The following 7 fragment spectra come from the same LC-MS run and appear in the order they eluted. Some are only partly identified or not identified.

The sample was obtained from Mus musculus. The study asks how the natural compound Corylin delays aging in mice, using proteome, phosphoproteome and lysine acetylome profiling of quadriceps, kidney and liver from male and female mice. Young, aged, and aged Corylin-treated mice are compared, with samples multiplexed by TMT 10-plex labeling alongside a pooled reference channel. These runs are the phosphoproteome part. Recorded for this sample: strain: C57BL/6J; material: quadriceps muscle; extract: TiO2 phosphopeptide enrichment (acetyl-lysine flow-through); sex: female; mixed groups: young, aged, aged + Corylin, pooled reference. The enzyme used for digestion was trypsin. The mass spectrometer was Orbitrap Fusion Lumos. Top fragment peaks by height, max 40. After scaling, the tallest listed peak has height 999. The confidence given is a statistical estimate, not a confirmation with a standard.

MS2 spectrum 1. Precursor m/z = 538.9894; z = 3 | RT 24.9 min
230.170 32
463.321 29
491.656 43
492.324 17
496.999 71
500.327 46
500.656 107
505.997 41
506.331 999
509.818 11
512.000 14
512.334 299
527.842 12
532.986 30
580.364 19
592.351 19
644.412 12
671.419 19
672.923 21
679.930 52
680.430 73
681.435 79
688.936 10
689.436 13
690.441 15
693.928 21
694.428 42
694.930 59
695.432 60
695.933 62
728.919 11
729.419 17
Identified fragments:
* 592.351 = y3+ +ESK[+229.1629]
* 509.818 = y5-H3PO4++
* 463.321 = b4-H3PO4++
* 527.842 = b5-H3PO4++
* 506.331 = precursor-H3PO4+++
* 532.986 = precursor-H2O+++
* 230.170 = intact tag
Top hit: [+229.1629]-LRK[+229.1629]S[+79.9663]ESK[+229.1629], probability 0.95
Calculated monoisotopic mass: 1613.9474 Da

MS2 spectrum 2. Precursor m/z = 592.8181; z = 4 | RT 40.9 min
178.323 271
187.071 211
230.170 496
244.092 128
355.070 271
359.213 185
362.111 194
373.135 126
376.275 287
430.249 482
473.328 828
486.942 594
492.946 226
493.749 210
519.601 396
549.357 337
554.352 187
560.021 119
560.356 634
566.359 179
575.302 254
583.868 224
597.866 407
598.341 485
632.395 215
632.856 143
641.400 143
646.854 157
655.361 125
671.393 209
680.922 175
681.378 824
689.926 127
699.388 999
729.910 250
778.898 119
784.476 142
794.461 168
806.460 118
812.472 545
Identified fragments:
* 376.275 = y1+ +K[+229.1629]
* 473.328 = y2+ +P
* 560.356 = y3+ +S
* 778.898 = y9++
* 519.601 = y9+++
* 359.213 = b1+ +[+229.1629]-E
* 430.249 = b2+ +A
* 598.341 = b4+ +PA
* 699.388 = b5+ +T
* 812.472 = b6+ +L
* 549.357 = y6-H3PO4++
* 632.856 = y7-H3PO4++
* 729.910 = y9-H3PO4++
* 681.378 = b5-H2O+
* 794.461 = b6-H2O+
* 671.393 = a5+
* 784.476 = a6+
* 362.111 = internal PPS[+79.9663]
* 230.170 = intact tag
Top hit: [+229.1629]-EAPATLPPS[+79.9663]PT[+79.9663]K[+229.1629]SPK[+229.1629], probability 0.70 / [+229.1629]-EAPATLPPS[+79.9663]PTK[+229.1629]S[+79.9663]PK[+229.1629], probability 0.30
Too few site-determining ions to place the modification firmly.
Protein match: Nascent polypeptide-associated complex subunit alpha, muscle-specific form (Naca, P70670)

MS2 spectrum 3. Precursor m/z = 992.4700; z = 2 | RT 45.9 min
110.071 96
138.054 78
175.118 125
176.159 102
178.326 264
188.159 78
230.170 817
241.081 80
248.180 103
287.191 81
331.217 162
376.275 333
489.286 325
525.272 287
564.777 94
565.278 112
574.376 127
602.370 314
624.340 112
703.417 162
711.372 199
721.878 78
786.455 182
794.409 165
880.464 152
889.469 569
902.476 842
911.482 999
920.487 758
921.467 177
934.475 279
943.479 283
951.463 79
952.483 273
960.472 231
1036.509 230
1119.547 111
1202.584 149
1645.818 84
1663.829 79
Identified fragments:
* 376.275 = y1+ +K[+229.1629]
* 525.272 = y2+ +C[+45.9877]
* 624.340 = y3+ +V
* 711.372 = y4+ +S
* 331.217 = b1+ +[+229.1629]-T
* 489.286 = b3+ +GT
* 602.370 = b4+ +L
* 703.417 = b5+ +T
* 794.409 = y5-CH4SO+
* 1036.509 = y7-CH4SO+
* 786.455 = b6-H3PO4+
* 574.376 = a4+
* 943.479 = precursor-H3PO4++
* 960.472 = precursor-CH4SO++
* 230.170 = intact tag
Top hit: [+229.1629]-TGTLTT[+79.9663]NQM[+15.9949]SVC[+45.9877]K[+229.1629], probability 0.95
Calculated monoisotopic mass: 1982.9282 Da
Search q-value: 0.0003
Protein match: Sarcoplasmic/endoplasmic reticulum calcium ATPase 1 (Atp2a1, Q8R429)

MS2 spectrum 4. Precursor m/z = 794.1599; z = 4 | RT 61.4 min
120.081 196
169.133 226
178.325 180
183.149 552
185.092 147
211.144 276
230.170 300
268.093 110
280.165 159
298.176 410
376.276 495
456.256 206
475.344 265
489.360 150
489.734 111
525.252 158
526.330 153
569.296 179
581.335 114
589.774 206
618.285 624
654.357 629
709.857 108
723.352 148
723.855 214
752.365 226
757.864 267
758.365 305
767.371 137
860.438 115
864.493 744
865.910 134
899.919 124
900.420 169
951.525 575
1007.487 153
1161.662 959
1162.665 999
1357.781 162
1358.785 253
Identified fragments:
* 456.256 = y4+
* 654.357 = y6+ +PT
* 864.493 = y8+ +PL
* 951.525 = y9+ +S
* 1161.662 = y11+ +PI
* 581.335 = y11++
* 1357.781 = y13+ +PV
* 526.330 = b3-H2O+
* 569.296 = b10-H2O++
* 899.919 = b16-H2O++
* 900.420 = b16-NH3++
* 280.165 = internal PLS-H2O
* 298.176 = internal PLS
* 230.170 = intact tag
* 1162.665 = y11+ M+1
* 1358.785 = y13+ M+1
Top hit: [+229.1629]-RASGAPEAEGPLSC[+45.9877]QSPVPISPLPTPSPR, probability 0.60

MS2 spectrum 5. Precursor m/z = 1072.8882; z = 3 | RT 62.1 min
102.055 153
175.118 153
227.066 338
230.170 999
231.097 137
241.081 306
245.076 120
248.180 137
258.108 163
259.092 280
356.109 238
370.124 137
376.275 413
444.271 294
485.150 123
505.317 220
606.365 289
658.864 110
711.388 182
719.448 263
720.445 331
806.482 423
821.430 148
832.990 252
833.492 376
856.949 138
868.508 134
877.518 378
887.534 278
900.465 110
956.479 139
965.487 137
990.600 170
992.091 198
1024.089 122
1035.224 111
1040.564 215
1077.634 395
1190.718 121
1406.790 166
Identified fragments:
* 376.275 = y1+ +K[+229.1629]
* 505.317 = y2+ +E
* 606.365 = y3+ +T
* 719.448 = y4+ +L
* 806.482 = y5+ +S
* 877.518 = y6+ +A
* 990.600 = y7+ +L
* 1077.634 = y8+ +S
* 1190.718 = y9+ +L
* 1406.790 = y11+ +SE
* 887.534 = b5-H3PO4+
* 444.271 = b5-H3PO4++
* 658.864 = b10-H3PO4++
* 821.430 = b13-H3PO4++
* 856.949 = b14-H3PO4++
* 900.465 = b15-H3PO4++
* 231.097 = internal TE
* 102.055 = imm. E
* 230.170 = intact tag
Top hit: [+229.1629]-SSK[+229.1629]GS[+79.9663]PTGSSPNNASELSLASLTEK[+229.1629], probability 0.55 / [+229.1629]-S[+79.9663]SK[+229.1629]GSPTGSSPNNASELSLASLTEK[+229.1629], probability 0.25 / [+229.1629]-SS[+79.9663]K[+229.1629]GSPTGSSPNNASELSLASLTEK[+229.1629], probability 0.10
Too few site-determining ions to place the modification firmly.
Protein match: Cytospin-B (Specc1, Q5SXY1)

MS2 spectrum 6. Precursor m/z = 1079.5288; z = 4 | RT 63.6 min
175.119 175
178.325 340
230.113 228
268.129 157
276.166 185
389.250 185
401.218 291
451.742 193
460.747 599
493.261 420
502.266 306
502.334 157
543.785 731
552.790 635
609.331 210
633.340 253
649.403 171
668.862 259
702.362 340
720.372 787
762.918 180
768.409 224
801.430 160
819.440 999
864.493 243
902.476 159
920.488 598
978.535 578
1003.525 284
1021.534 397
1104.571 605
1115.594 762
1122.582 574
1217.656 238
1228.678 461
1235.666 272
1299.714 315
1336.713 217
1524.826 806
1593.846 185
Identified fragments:
* 175.119 = y1+ +R
* 276.166 = y2+ +T
* 389.250 = y3+ +L
* 502.334 = y4+ +L
* 649.403 = y5+ +F
* 864.493 = y7+ +SQ
* 978.535 = y8+ +N
* 1115.594 = y9+ +H
* 1228.678 = y10+ +L
* 1299.714 = y11+ +A
* 1524.826 = y13+ +PQ
* 762.918 = y13++
* 633.340 = b4+
* 720.372 = b5+ +S
* 819.440 = b6+ +V
* 920.488 = b7+ +T
* 1021.534 = b8+ +T
* 1122.582 = b9+ +T
* 1235.666 = b10+ +I
* 1336.713 = b11+ +T
* 1593.846 = y14-H3PO4+
* 702.362 = b5-H2O+
* 801.430 = b6-H2O+
* 902.476 = b7-H2O+
* 1003.525 = b8-H2O+
* 1104.571 = b9-H2O+
* 1217.656 = b10-H2O+
* 230.113 = internal TQ
Top hit: [+229.1629]-TNTSSVTTTITQATATANTANTENS[+79.9663]PQALHNSQFLLTR, probability 0.80 / [+229.1629]-TNTSSVTTTITQATATANTANT[+79.9663]ENSPQALHNSQFLLTR, probability 0.05
Too few site-determining ions to place the modification firmly.
Protein match: E3 ubiquitin-protein ligase KCMF1 (Kcmf1, Q80UY2)

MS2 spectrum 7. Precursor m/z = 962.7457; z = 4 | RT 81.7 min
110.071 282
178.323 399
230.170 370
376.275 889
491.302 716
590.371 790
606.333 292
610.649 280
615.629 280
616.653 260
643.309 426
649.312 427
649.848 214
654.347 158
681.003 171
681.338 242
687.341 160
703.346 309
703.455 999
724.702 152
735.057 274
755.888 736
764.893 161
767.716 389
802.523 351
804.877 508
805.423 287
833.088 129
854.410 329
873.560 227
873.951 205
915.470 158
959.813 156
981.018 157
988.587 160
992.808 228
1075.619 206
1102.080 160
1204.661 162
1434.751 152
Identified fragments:
* 376.275 = y1+ +K[+229.1629]
* 491.302 = y2+ +D
* 590.371 = y3+ +V
* 703.455 = y4+ +L
* 802.523 = y5+ +V
* 873.560 = y6+ +A
* 988.587 = y7+ +D
* 1075.619 = y8+ +S
* 1204.661 = y9+ +E
* 1434.751 = y11+ +TE
* 703.346 = b5+
* 804.877 = b13++
* 854.410 = b14++ +V
* 615.629 = b15+++ +H
* 649.312 = b16+++ +T
* 724.702 = b18+++ +LL
* 767.716 = b19+++ +E
* 606.333 = b10-H3PO4++
* 649.848 = b11-H3PO4++
* 755.888 = b13-H3PO4++
* 873.951 = b15-H3PO4++
* 981.018 = b17-H3PO4++
* 1102.080 = b19-H3PO4++
* 110.071 = imm. H
* 230.170 = intact tag
Top hit: [+229.1629]-GEATDLLRGS[+79.9663]SPDVHTLLEITEESDAVLVDK[+229.1629], probability 0.60 / [+229.1629]-GEATDLLRGSS[+79.9663]PDVHTLLEITEESDAVLVDK[+229.1629], probability 0.25 / [+229.1629]-GEAT[+79.9663]DLLRGSSPDVHTLLEITEESDAVLVDK[+229.1629], probability 0.10
Too few site-determining ions to place the modification firmly.
Protein match: Caveolae-associated protein 1 (Cavin1, O54724)